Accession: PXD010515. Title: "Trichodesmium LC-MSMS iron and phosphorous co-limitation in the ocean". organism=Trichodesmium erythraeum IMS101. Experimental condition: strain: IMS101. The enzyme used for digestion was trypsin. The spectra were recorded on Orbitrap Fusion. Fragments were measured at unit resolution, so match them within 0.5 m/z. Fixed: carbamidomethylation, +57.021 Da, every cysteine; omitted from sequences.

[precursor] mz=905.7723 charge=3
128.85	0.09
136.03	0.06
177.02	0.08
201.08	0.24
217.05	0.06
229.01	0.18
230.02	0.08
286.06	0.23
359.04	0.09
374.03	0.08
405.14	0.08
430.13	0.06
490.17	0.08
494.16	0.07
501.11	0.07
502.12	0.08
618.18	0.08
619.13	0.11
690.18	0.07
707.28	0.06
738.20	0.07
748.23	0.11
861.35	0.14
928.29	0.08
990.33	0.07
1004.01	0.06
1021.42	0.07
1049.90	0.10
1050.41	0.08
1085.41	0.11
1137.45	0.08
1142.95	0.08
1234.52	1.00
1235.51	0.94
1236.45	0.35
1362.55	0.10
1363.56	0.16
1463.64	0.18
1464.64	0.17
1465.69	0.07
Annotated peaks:
m/z 359.04: y3
m/z 490.17: y4
m/z 619.13: y5
m/z 748.23: y6
m/z 861.35: y7
m/z 990.33: y8
m/z 1137.45: y9
m/z 1234.52: y10
m/z 1362.55: y11
m/z 1463.64: y12
m/z 1021.42: y17 2+
m/z 1049.90: y18 2+
m/z 1085.41: y19 2+
m/z 229.01: b2
m/z 286.06: b3
m/z 217.05: b4 2+
m/z 618.18: b6
m/z 201.08: a2
m/z 405.14: a4
m/z 136.03: immonium Y
m/z 1464.64: y12 iso1
Peptide matches:
1. VEGFNAGADDYLTKPFEIEEMLAR (0.99)
Modified residues: none
Formula: C121H183N29O40S
Monoisotopic mass: 2714.2898 Da
Mass error: +1.9 ppm
Explained intensity: 56%
Taxon: Trichodesmium erythraeum
Observed mass: 2714.295 Da
Residues whose order the peaks leave open: V1-E2, A8-L12, L22-R24